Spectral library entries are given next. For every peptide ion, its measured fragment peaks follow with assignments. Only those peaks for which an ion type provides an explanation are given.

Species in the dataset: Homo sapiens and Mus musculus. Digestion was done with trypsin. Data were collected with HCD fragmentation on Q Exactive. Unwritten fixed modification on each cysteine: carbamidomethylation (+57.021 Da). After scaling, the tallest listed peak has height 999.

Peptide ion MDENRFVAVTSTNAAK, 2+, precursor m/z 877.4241
129.103	324 y1-H2O
130.087	335 y1-NH3
147.113	203 y1
247.075	103 b2
396.224	162 y8 2+
403.228	104 y4
504.274	142 y5
591.308	203 y6
646.251	168 b5
692.358	604 y7
791.432	405 y8
845.427	113 y9-NH3
862.464	999 y9
961.532	711 y10
1108.599	501 y11
Conf.: high